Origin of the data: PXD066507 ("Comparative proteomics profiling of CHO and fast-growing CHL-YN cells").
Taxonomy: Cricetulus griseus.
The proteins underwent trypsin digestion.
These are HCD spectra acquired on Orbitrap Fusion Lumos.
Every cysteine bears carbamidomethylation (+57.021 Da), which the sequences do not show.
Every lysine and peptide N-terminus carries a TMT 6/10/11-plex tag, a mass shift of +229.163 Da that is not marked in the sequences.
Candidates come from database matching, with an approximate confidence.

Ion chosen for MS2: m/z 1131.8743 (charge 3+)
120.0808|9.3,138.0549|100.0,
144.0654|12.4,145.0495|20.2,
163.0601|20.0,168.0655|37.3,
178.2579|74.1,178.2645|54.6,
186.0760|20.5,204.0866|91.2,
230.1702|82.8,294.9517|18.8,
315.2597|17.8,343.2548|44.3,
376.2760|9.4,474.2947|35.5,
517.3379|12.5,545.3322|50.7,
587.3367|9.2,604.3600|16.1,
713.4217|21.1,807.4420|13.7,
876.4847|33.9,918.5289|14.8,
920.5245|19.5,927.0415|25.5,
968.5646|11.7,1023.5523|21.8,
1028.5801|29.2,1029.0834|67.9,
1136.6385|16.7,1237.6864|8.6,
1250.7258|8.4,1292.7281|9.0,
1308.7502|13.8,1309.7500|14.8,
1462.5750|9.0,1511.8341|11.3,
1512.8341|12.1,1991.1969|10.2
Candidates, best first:
- LMAPAYFILGGN[+1540.5285]K, fairly confident, 90%
Molecular formula: C140[13C]8H239N19[15N]2O65S; Mass error: +1.1 ppm; Matched intensity: 72%; Protein match: Acid ceramidase (Asah1, A0A9J7EZ11); Location: 330-342; Order taken from the database: P4-A5, G10-N12
Matched peaks:
- immonium F, 120.0808
- HexNAc fragment, 138.0549
- HexNAc fragment, 144.0654
- HexNAc-2H2O, 168.0655
- HexNAc-H2O, 186.0760
- HexNAc, 204.0866
- tag ion, 230.1702
- a1, 315.2597
- b1, 343.2548
- y1, 376.2760
- b2, 474.2947
- a3, 517.3379
- b3, 545.3322
- y4-NH3, 587.3367
- y4, 604.3600
- b5, 713.4217
- b6, 876.4847
- Y0^2, 927.0415
- b7, 1023.5523
- Y1^2, 1028.5801
- Y1^2 isotope, 1029.0834
- b8, 1136.6385
- y10, 1308.7502
- y10 isotope, 1309.7500